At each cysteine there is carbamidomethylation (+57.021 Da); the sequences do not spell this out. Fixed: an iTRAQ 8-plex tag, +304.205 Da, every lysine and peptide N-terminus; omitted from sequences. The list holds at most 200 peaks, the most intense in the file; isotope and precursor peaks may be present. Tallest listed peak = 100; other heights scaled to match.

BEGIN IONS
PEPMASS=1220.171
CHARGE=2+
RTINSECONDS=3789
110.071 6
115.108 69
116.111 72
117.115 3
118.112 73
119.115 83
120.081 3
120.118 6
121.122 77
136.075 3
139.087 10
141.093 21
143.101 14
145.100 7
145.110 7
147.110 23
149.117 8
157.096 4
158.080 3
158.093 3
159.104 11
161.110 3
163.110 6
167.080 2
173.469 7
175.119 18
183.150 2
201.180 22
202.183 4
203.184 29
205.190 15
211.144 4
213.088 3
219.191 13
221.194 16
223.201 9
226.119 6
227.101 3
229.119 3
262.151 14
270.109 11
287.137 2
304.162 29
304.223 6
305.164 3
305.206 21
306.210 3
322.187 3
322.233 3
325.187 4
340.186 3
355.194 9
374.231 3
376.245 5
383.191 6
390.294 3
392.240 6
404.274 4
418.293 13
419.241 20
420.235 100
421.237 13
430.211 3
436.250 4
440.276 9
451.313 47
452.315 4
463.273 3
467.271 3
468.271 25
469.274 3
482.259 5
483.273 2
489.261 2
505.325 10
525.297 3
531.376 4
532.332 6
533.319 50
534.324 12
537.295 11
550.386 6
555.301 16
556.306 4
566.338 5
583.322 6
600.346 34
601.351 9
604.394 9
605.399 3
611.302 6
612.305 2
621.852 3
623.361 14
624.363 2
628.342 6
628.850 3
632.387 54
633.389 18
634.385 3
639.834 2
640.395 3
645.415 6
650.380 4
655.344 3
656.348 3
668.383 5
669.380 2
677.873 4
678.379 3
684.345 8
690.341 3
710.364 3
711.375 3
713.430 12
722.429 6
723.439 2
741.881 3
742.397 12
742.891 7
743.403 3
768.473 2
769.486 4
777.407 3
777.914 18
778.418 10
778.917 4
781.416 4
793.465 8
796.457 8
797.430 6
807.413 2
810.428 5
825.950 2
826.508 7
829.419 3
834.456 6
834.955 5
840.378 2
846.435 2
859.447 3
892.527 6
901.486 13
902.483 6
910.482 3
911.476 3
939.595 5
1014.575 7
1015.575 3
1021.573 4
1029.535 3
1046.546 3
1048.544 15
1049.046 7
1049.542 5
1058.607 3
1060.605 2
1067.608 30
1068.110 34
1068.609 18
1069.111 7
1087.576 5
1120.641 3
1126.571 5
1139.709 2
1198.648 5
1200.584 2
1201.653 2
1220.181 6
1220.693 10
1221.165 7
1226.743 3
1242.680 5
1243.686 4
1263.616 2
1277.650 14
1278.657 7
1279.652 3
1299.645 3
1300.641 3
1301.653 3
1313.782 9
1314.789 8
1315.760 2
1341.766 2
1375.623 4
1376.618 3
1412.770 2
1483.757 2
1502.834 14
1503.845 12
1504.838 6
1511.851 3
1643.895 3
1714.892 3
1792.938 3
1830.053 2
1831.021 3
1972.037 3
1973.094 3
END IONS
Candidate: YSIQNTDSSSLLIIPQVTR (99%)
Formula: C100[13C]7H179N28[15N]O35
Calculated mass: 2438.3324 Da
Explained intensity: 31%
Bonds covered: 13 of 18
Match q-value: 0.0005
Neutral mass: 2438.327 Da
Order not shown by the fragments: T6-D7, S10-L11, P15-T18
Assigned peaks: tag reporter (115.108); tag reporter (116.111); tag reporter (117.115); tag reporter (118.112); tag reporter (119.115); tag reporter (120.118); tag reporter (121.122); imm(Y) (136.075); y1-NH3 (158.093); y1 (175.119); a1 (440.276); b1 (468.271); b1+i (469.274); b2-H2O (537.295); b2 (555.301); b2+i (556.306); y5-NH3 (583.322); y5 (600.346); y5+i (601.351); a3 (640.395); b3-H2O (650.380); b3 (668.383); y6 (713.430); b4 (796.457); y7 (826.508); b5 (910.482); y8 (939.595); b7 (1126.571); y10 (1139.709); y11 (1226.743); y12 (1313.782); y12+i (1314.789); y14-H2O (1511.851); y15 (1643.895); y18 (1972.037)

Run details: The sample analysed here came from Sus scrofa domesticus. Weaned piglets were fed a control diet (1.31% lysine), a lysine-deficient diet (0.83%), or a lysine-deficient diet followed by rescue with the control level, to test whether satellite cells and the mTORC1 pathway mediate lysine-driven muscle growth. Longissimus dorsi muscle from day 28 was analysed by 8-plex iTRAQ proteomics, with the three diet groups multiplexed in each run. Sample details: run type: fraction series; strain: Duroc x Landrace x Large White crossbred; material: longissimus dorsi skeletal muscle; multiplexed diets: control (1.31% lysine), lysine deficiency (0.83% lysine), lysine rescue, pooled reference; fraction: 10. Proteins were digested with trypsin. Instrument and fragmentation method: Orbitrap Fusion, HCD.